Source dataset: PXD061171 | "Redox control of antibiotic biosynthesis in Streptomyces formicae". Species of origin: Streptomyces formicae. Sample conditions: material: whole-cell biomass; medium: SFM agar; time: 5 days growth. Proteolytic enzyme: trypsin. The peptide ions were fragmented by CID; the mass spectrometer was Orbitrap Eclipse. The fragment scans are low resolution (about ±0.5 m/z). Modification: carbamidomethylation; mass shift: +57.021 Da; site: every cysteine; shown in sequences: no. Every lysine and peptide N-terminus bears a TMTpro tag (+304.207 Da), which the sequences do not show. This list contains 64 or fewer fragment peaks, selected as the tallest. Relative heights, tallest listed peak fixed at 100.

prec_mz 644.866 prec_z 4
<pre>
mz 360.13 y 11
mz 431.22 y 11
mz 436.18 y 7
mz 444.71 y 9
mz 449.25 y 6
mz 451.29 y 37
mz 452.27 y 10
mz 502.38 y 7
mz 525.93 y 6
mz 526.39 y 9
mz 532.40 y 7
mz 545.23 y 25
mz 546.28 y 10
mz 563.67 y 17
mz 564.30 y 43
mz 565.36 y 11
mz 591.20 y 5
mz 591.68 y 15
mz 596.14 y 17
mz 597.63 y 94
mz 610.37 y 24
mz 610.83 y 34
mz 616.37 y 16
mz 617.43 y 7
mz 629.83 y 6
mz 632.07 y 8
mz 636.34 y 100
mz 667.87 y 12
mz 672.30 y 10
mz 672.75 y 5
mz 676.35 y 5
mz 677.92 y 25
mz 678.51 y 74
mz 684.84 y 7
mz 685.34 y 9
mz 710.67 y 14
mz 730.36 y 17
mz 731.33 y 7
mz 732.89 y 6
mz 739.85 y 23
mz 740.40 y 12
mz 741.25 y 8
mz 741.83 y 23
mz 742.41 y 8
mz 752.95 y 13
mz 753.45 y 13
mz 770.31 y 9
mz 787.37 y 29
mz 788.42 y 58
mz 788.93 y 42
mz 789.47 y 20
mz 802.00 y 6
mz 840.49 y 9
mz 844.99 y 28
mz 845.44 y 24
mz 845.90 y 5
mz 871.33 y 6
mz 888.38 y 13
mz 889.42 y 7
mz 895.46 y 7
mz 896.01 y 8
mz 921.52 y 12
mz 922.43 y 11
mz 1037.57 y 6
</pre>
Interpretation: LLLVHPEVEIGALTGNANAGQR
Probability correct: 0.99
Mods: only the fixed ones
Molecular formula: C107[13C]7H191N31[15N]2O34
Monoisotopic mass: 2575.4407 Da
Bond coverage: 10 of 21
Source protein: N-acetyl-gamma-glutamyl-phosphate reductase (argC, A0A291Q4J2)
Taxon: Streptomyces formicae
Precursor neutral mass: 2575.435 Da
Order not fixed by the main ion series: L1-E9, I10-G11, G20-R22
Fragment matches: y3 360.13; y4 431.22; y9++ 444.71; y5 545.23; y5 M+1 546.28; y6 616.37; y6 M+1 617.43; b9++ 667.87; y7 730.36; y7 M+1 731.33; b11++ 752.95; y8-NH3 770.31; y8 787.37; b12++ 788.42; b13++ 844.99; y9-NH3 871.33; y9 888.38; y9 M+1 889.42; b14++ 896.01